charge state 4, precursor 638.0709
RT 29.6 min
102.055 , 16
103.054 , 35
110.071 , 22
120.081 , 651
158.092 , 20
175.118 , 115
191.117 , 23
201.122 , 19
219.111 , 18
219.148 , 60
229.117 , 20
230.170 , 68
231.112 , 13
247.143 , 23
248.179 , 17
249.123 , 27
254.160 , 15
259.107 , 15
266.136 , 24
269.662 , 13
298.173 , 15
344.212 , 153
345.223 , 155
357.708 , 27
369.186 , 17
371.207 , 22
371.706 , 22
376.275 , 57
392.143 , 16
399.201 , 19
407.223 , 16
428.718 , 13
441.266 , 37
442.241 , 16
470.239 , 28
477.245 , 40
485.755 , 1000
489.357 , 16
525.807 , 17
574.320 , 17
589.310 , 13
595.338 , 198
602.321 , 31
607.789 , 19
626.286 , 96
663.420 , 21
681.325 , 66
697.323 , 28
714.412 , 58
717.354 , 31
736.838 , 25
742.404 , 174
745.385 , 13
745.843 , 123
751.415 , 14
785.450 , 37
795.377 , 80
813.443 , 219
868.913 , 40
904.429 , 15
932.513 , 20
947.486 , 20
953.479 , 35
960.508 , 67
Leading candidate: (+229.16)-NPPGFAFVEFEDPRDAADAVR (very strong)
Mods: a TMT 6/10/11-plex tag on the N-terminus
Cleavages seen: 14 of 20
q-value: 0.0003
Protein: Serine/arginine-rich splicing factor 3 (SRSF3, E1C8Y9)
Location: 44-64
Organism: Gallus gallus
Neutral mass: 2548.254 Da
Order not shown by the fragments: P3-G4, E11-D12, P13-R14, A16-D18, A19-V20
Peak identities:
- 175.118: y1
- 345.223: y3
- 602.321: y6
- 717.354: y7
- 485.755: y9++
- 607.789: y11++
- 681.325: y12++
- 745.843: y13++
- 795.377: y14++
- 868.913: y15++
- 904.429: y16++
- 344.212: b1
- 441.266: b2
- 595.338: b4
- 742.404: b5
- 813.443: b6
- 960.508: b7
- 158.092: y1-NH3
- 442.241: y4-H2O
- 428.718: y8-NH3++
- 953.479: y9-NH3
- 477.245: y9-NH3++
- 736.838: y13-H2O++
- 714.412: a5
- 785.450: a6
- 932.513: a7
- 191.117: internal FA-CO
- 201.122: internal VE-CO
- 219.111: internal FA
- 219.148: internal FV-CO
- 229.117: internal VE
- 247.143: internal FV
- 254.160: internal PR
- 369.186: internal DPR
- 392.143: internal FED
- 399.201: internal PPGF
- 470.239: internal PPGFA
- 626.286: internal PRDAAD
- 102.055: immonium E
- 120.081: immonium F
- 230.170: tag ion

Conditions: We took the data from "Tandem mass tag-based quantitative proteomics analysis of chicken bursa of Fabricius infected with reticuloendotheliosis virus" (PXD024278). Taxon: Gallus gallus. The sample: strain: specific-pathogen-free chicken; material: bursa of Fabricius; fraction: 8. Peptides were generated by digestion with trypsin. Spectra from Q Exactive Plus, fragmentation method HCD.